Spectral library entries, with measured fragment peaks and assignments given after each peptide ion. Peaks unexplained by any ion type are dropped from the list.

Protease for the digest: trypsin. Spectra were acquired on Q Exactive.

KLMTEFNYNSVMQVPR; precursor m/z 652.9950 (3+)
(101.071, 4%) = immonium Q;(104.053, 14%) = immonium M;(120.081, 29%) = immonium F;(136.075, 100%) = immonium Y;
(159.112, 8%) = int. SV-CO;(175.118, 18%) = y1;(184.071, 4%) = int. NS-H2O;(187.107, 4%) = int. SV;
(202.081, 6%) = int. NS;(231.095, 2%) = int. TE;(242.186, 2%) = b2;(255.145, 8%) = y2-NH3;
(260.106, 3%) = int. MQ;(272.171, 11%) = y2;(355.216, 2%) = b3-H2O;(359.174, 3%) = int. VMQ;
(371.239, 18%) = y3;(373.226, 7%) = b3;(481.286, 5%) = y4-H2O;(482.271, 6%) = y4-NH3;
(492.204, 3%) = int. TEFN;(499.297, 41%) = y4;(585.308, 3%) = b5-H2O;(603.316, 13%) = b5;
(605.782, 4%) = b10-H2O(2+);(606.284, 4%) = b10-H2O(2+) 13C;(613.312, 3%) = y5-NH3;(614.787, 3%) = b10(2+);
(630.338, 100%) = y5;(729.407, 15%) = y6;(750.385, 5%) = b6;(816.437, 27%) = y7;
(847.398, 8%) = b7-NH3;(864.426, 23%) = b7;(912.477, 4%) = y8-H2O;(913.457, 9%) = y8-NH3;
(930.478, 21%) = y8;(999.488, 3%) = a8;(1027.490, 11%) = b8;(1076.523, 2%) = y9-NH3;
(1093.542, 3%) = y9;(1141.526, 4%) = b9;(1210.551, 7%) = b10-H2O;(1228.568, 4%) = b10
Confidence in the match: 0.99